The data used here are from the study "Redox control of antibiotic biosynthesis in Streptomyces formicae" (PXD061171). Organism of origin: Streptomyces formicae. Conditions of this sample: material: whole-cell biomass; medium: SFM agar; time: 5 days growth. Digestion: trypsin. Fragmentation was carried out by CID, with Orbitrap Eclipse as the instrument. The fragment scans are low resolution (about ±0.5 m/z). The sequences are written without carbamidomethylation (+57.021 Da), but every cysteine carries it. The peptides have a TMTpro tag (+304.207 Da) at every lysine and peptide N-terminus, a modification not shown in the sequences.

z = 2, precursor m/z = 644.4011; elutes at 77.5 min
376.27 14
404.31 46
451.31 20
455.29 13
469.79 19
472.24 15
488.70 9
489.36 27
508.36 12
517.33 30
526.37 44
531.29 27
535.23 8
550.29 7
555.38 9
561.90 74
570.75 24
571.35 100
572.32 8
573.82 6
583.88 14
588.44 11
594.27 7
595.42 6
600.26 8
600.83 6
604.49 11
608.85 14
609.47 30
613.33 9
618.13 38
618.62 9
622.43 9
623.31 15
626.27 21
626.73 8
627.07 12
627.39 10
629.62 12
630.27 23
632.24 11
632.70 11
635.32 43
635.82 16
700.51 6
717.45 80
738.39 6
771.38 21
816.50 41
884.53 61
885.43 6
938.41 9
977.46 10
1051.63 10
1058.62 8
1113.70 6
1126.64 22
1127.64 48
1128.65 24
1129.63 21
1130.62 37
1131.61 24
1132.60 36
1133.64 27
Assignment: VLAEVPSLR [near certain, 99%]
Modifications: only the fixed ones
Formula: C52[13C]7H103N13[15N]2O16
Monoisotopic mass: 1286.7883 Da
Precursor error: -0.5 ppm
Bond coverage: 6 of 8
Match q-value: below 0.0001
From protein: 2,3-dihydroxybenzoate-AMP ligase (KY5_3430, A0A291QA61)
Protein's organism: Streptomyces formicae
Observed mass: 1286.788 Da
Stretches of unproven order: P6-L8
Interpreted peaks:
472.24 y4
571.35 y5
771.38 y7
884.53 y8
404.31 b1
517.33 b2
588.44 b3
717.45 b4
816.50 b5
1113.70 b8
455.29 y4-NH3
376.27 a1
489.36 a2
635.32 p-H2O^2
572.32 y5 isotope
885.43 y8 isotope